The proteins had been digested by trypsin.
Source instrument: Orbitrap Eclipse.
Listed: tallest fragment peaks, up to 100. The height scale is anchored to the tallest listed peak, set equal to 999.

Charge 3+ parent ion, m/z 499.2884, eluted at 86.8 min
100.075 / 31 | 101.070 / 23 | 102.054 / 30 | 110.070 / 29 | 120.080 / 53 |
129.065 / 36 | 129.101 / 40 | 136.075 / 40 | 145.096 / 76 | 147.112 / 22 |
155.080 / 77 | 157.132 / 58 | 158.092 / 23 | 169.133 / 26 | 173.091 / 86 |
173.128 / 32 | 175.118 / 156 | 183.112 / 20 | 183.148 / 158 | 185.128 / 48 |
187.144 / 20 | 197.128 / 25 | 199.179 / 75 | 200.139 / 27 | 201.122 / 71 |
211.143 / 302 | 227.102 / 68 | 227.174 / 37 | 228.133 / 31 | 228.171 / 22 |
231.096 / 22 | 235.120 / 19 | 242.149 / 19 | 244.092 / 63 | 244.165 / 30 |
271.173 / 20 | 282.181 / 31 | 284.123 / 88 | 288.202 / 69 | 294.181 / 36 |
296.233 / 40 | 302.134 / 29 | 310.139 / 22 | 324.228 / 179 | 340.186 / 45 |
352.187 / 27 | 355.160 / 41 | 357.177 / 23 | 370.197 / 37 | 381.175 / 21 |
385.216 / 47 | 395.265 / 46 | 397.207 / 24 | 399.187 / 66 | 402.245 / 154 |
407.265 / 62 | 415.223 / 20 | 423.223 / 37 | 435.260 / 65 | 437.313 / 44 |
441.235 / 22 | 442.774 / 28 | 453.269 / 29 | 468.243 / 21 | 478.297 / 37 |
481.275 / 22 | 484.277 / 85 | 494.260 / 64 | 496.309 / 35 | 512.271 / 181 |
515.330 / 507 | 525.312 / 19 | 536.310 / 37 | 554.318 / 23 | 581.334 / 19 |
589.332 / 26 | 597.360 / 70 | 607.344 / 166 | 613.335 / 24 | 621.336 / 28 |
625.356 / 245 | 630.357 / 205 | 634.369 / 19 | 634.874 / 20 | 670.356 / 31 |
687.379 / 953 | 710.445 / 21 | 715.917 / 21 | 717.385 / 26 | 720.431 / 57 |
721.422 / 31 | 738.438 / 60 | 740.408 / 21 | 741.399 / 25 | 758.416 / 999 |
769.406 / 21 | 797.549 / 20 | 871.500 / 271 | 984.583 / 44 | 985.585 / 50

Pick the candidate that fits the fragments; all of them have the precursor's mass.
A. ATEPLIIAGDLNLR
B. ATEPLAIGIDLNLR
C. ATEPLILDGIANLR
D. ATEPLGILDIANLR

A
Matches among the b and y ions: 15 for A, 10 for B, 12 for C and 8 for D.

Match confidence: 0.99
Fragment assignments: {"101.07": "AG-CO internal", "102.05": "E immonium", "129.07": "AG internal", "145.10": "a2", "155.08": "b2-H2O", "157.13": "IA-CO internal", "158.09": "y1-NH3", "173.09": "b2", "175.12": "y1", "183.15": "PL-CO internal", "185.13": "IA internal", "199.18": "LI-CO internal", "200.14": "LN-CO internal", "211.14": "PL internal", "227.10": "EP internal", "227.17": "LI internal", "228.13": "LN internal", "231.10": "TE internal", "242.15": "IAG internal", "244.09": "AGD internal", "271.17": "y2-NH3", "284.12": "b3-H2O", "288.20": "y2", "302.13": "b3", "324.23": "PLI internal", "340.19": "EPL internal", "357.18": "IAGD internal", "381.18": "b4-H2O", "385.22": "y3-NH3", "399.19": "b4", "402.25": "y3", "437.31": "PLII internal", "441.24": "TEPL internal", "453.27": "EPLI internal", "484.28": "a5", "494.26": "b5-H2O", "512.27": "b5", "515.33": "y4", "597.36": "a6", "607.34": "b6-H2O", "613.34": "y5-NH3", "625.36": "b6", "630.36": "y5", "670.36": "y6-NH3", "687.38": "y6", "710.45": "a7", "720.43": "b7-H2O", "738.44": "b7", "740.41": "y7-H2O", "758.42": "y7", "871.50": "y8", "984.58": "y9", "985.59": "y9 13C"}